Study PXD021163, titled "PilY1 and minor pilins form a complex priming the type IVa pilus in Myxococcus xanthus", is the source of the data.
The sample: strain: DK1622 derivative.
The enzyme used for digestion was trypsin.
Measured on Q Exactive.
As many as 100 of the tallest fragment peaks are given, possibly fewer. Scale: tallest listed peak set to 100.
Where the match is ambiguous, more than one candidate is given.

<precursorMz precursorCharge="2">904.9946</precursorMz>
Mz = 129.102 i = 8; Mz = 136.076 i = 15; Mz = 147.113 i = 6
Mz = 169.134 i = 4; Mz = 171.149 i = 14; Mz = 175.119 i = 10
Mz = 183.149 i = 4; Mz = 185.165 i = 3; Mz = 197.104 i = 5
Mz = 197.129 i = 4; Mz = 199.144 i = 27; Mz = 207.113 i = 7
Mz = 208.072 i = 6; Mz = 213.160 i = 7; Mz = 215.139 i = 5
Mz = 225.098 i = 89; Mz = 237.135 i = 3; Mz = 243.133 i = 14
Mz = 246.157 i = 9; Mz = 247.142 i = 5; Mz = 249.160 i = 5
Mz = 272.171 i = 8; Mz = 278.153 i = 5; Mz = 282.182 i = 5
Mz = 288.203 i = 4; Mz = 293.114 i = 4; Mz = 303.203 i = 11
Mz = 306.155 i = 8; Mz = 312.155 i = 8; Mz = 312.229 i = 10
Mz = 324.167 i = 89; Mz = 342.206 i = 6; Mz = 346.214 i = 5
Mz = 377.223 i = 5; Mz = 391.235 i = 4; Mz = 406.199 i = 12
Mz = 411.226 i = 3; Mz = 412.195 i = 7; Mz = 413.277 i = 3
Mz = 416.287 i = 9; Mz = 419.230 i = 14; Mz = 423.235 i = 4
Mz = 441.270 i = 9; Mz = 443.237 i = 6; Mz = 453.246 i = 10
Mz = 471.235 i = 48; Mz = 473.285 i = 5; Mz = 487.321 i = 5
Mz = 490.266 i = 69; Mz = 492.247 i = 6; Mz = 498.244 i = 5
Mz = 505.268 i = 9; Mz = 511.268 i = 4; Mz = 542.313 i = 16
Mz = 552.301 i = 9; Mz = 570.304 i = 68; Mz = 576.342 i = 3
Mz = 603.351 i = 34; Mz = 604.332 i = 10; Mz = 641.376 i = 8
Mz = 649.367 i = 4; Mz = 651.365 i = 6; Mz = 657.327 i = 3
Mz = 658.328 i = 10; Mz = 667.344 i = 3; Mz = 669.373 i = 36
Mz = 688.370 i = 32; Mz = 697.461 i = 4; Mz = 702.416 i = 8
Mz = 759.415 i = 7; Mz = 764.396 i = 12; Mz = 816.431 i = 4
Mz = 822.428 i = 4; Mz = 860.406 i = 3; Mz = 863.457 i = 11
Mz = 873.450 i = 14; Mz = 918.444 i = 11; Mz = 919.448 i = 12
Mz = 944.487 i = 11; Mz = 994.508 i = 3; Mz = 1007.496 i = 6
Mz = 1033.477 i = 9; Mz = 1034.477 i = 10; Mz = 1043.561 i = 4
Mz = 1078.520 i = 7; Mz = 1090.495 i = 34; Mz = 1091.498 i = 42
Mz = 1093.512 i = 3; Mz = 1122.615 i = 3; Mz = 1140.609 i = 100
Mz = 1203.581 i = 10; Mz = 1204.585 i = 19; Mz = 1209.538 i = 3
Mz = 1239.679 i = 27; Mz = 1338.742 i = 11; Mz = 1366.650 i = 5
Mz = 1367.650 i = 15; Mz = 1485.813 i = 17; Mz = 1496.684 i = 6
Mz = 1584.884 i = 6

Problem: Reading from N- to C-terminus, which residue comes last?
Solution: Lysine (K)

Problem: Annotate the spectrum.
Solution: y1-H2O 129.102, y1 147.113, int. VP-CO 169.134, a2 197.104, int. VP 197.129, b2 225.098, int. HV 237.135, y2 278.153, b3-H2O 306.155, int. PVD 312.155, b3 324.167, int. VFV 346.214, y3 377.223, int. PVDV 411.226, a4 443.237, int. PVAGGA 453.246, b4 471.235, y4 492.247, a5 542.313, b5 570.304, a6 641.376, b6-H2O 651.365, b6 669.373, y6 688.370, y8 816.431, y9 873.450, y10 944.487, y11 1043.561, y12 1140.609, y13 1239.679, y14 1338.742, y15 1485.813, y16 1584.884

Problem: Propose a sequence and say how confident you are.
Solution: SHVFVVPVAGGAPVDVMK [99%]
Likely also present: VVLEYIGDGQEMANLR [z=2] - y1 175.119, b2 199.144, y2 288.203, b3 312.229, b4 441.270, y4 473.285, b5 604.332, y8 918.444, y9 1033.477, y10 1090.495, y11 1203.581, y12 1366.650